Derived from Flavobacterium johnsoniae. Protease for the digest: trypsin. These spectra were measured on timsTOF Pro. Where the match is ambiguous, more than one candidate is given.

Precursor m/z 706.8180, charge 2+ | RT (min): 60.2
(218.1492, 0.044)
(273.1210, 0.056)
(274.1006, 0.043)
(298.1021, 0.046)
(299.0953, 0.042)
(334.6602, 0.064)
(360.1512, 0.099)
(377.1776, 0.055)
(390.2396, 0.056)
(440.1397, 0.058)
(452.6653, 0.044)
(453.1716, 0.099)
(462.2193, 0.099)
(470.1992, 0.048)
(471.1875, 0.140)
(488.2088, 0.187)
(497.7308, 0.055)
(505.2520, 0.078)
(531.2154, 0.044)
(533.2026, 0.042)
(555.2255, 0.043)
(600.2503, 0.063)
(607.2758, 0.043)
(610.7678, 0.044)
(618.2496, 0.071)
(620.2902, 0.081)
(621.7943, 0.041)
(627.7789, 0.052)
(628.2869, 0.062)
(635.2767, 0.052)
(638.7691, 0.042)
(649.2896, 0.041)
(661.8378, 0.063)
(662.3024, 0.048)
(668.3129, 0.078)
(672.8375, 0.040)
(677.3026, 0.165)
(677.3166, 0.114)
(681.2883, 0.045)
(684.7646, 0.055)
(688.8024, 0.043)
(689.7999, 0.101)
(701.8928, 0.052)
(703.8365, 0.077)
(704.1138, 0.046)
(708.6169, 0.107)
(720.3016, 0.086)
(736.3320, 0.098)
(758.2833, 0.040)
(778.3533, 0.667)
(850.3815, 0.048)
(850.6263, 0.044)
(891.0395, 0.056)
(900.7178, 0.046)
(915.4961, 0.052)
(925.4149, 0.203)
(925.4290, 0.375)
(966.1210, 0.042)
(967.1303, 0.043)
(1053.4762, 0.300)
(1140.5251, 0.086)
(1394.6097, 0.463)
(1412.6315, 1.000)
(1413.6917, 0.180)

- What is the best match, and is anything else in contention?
  TGNSQFTGDDTAAK, 99%

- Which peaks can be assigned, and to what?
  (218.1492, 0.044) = y(2)
(273.1210, 0.056) = b(3)
(274.1006, 0.043) = int. TGD
(298.1021, 0.046) = unknown
(299.0953, 0.042) = unknown
(334.6602, 0.064) = unknown
(360.1512, 0.099) = b(4)
(377.1776, 0.055) = unknown
(390.2396, 0.056) = y(4)
(440.1397, 0.058) = unknown
(452.6653, 0.044) = unknown
(453.1716, 0.099) = unknown
(462.2193, 0.099) = unknown
(470.1992, 0.048) = b(5)-H2O
(471.1875, 0.140) = b(5)-NH3
(488.2088, 0.187) = b(5)
(497.7308, 0.055) = unknown
(505.2520, 0.078) = y(5)
(531.2154, 0.044) = unknown
(533.2026, 0.042) = unknown
(555.2255, 0.043) = unknown
(600.2503, 0.063) = unknown
(607.2758, 0.043) = unknown
(610.7678, 0.044) = unknown
(618.2496, 0.071) = b(6)-NH3
(620.2902, 0.081) = y(6)
(621.7943, 0.041) = unknown
(627.7789, 0.052) = y(12)^2+
(628.2869, 0.062) = unknown
(635.2767, 0.052) = b(6)
(638.7691, 0.042) = unknown
(649.2896, 0.041) = unknown
(661.8378, 0.063) = unknown
(662.3024, 0.048) = unknown
(668.3129, 0.078) = unknown
(672.8375, 0.040) = unknown
(677.3026, 0.165) = unknown
(677.3166, 0.114) = y(7)
(681.2883, 0.045) = unknown
(684.7646, 0.055) = unknown
(688.8024, 0.043) = unknown
(689.7999, 0.101) = unknown
(701.8928, 0.052) = unknown
(703.8365, 0.077) = unknown
(704.1138, 0.046) = unknown
(708.6169, 0.107) = unknown
(720.3016, 0.086) = unknown
(736.3320, 0.098) = b(7)
(758.2833, 0.040) = unknown
(778.3533, 0.667) = y(8)
(850.3815, 0.048) = unknown
(850.6263, 0.044) = unknown
(891.0395, 0.056) = unknown
(900.7178, 0.046) = unknown
(915.4961, 0.052) = unknown
(925.4149, 0.203) = unknown
(925.4290, 0.375) = y(9)
(966.1210, 0.042) = unknown
(967.1303, 0.043) = unknown
(1053.4762, 0.300) = y(10)
(1140.5251, 0.086) = y(11)
(1394.6097, 0.463) = unknown
(1412.6315, 1.000) = precursor
(1413.6917, 0.180) = unknown

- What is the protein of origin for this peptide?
  Starch-binding associating with outer membrane (SAMN05444388_102377, A0A1M5J402), residues 325 to 338.

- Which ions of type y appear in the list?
  y2, y4, y5, y6, y7, y8, y9, y10, y11 and y12.